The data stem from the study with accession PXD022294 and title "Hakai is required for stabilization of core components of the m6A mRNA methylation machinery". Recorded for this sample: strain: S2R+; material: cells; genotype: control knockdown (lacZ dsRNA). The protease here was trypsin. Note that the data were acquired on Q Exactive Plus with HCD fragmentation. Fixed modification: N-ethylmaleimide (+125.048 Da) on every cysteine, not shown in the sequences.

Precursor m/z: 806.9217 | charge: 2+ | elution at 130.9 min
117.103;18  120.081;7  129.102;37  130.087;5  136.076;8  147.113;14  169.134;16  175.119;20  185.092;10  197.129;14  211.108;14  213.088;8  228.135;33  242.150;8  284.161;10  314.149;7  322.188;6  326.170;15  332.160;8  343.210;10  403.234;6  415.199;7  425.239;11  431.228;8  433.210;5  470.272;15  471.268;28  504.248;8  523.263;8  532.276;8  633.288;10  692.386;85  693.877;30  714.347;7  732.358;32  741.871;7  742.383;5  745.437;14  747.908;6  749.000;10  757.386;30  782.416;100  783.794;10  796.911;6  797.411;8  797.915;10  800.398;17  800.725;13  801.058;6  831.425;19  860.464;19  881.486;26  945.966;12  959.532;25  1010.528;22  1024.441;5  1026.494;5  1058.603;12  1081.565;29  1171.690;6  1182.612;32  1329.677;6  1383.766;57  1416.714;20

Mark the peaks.
| m/z | ion |
|---|---|
| 175.119 | y1 +R |
| 343.210 | y3 +PA |
| 471.268 | y4 +Q |
| 782.416 | y7 +PVD |
| 881.486 | y8 +V |
| 1010.528 | y9 +E |
| 1081.565 | y10 +A |
| 1182.612 | y11 +T |
| 1329.677 | y12 +F |
| 1416.714 | y13 +S |
| 757.386 | y14++ +P |
| 197.129 | b2 +VP |
| 284.161 | b3 +S |
| 431.228 | b4 +F |
| 532.276 | b5 +T |
| 732.358 | b7 +AE |
| 831.425 | b8 +V |
| 714.347 | b7-H2O |
| 169.134 | a2 |
| 403.234 | a4 |
| 797.915 | precursor-H2O++ |
| 185.092 | PS internal |
| 314.149 | PSF-H2O internal |
| 326.170 | EVP internal |
| 332.160 | PSF internal |
| 425.239 | EVPV internal |
| 433.210 | PSFT internal |
| 504.248 | PSFTA internal |
| 633.288 | PSFTAE internal |
| 120.081 | F immonium |

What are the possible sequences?
VPSFTAEVPVDQPAR
ID confidence: 0.99
Likely interfering peptide: VQPDLVVDFKPTPR, 2+, precursor 805.95. Ions: b2 228.135, y4 470.272, y6 745.437, y7 860.464, y8 959.532, y9 1058.603, y10 1171.690, y12 1383.766